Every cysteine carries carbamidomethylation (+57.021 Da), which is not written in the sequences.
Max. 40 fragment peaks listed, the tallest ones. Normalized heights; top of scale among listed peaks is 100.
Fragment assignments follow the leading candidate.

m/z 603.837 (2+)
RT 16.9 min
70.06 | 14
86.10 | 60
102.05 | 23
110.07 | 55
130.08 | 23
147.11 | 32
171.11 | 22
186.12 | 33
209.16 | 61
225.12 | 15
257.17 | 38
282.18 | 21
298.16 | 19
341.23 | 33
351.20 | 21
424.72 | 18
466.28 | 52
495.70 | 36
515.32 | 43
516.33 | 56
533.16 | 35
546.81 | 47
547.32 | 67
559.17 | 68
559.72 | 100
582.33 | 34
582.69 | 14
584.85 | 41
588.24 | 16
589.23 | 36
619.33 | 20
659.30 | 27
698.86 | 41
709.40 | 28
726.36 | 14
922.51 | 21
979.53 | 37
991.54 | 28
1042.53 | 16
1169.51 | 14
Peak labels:
m/z 86.10: immonium L/I
m/z 110.07: immonium H
m/z 147.11: y1
m/z 515.32: y5
m/z 546.81: y11²⁺
m/z 709.40: y7
m/z 922.51: y9
m/z 979.53: y10
m/z 1042.53: b11-H2O
Possible identities:
- [Carbamyl]-ALGNVGHPASIK (confidence 85%)
PTMs: carbamylation on the N-terminus | Formula: C52H87N17O16 | Theoretical neutral mass: 1205.6517 Da | Intensity explained: 24% | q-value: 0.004 | Measured neutral mass: 1205.659 Da | Residues the ladder does not order: N4-V5, G6-H7, P8-I11

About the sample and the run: The digest was prepared with trypsin. Precursor fragmentation: CID.